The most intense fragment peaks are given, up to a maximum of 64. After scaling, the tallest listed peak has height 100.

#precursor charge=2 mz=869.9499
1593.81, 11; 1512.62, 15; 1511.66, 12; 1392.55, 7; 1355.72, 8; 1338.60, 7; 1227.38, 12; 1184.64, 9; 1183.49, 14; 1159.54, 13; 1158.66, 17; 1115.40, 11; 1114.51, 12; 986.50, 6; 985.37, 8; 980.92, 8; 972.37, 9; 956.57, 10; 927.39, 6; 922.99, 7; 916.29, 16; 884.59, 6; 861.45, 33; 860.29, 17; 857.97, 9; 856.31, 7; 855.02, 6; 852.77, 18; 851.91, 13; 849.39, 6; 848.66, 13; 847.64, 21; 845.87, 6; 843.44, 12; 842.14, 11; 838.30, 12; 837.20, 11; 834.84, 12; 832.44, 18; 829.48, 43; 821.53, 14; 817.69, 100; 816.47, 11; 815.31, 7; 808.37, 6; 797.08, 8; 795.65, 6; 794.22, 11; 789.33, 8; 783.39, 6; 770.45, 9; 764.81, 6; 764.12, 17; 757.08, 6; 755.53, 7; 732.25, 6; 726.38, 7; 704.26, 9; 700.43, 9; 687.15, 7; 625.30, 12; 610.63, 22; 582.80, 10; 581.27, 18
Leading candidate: KVGVQIETTSDYAAEK
P(correct): 99%
Modified residues: none
Error: +3.9 ppm
Matched intensity: 23%
Bond coverage: 8 of 15
Protein: Basic amino acid ABC transporter substrate-binding protein (B2M23_17540, A0AAC9W4E4)
Taxon: Eubacterium limosum
Residues whose order the peaks leave open: K1-V2, G3-V4, S10-D11, Y12-A13, A14-K16
Fragment annotation: 581.27: y5, 783.39: y7 +SD, 985.37: y9 +TT, 1114.51: y10 +E, 1227.38: y11 +I, 1355.72: y12 +Q, 1511.66: y14 +GV, 625.30: b6, 956.57: b9 +ETT, 1158.66: b11 +SD, 1392.55: b13 +YA, 1338.60: y12-NH3, 1593.81: y15-NH3, 838.30: b8-NH3, 726.38: a7, 797.08: b15++ or y15-H2O++, 986.50: y9 isotope, 1159.54: b11 isotope

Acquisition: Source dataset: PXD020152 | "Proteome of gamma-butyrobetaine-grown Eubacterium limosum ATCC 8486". The sample material stems from Eubacterium limosum. The sample: strain: ATCC 8486; genome: CP019962.1; material: cells; treatment: gamma-butyrobetaine as growth substrate; dose: 50 mM; medium: defined anaerobic low salt medium. The sample was digested using trypsin. Tandem mass spectra were obtained on Orbitrap Fusion. The fragment scans are low resolution (about ±0.5 m/z).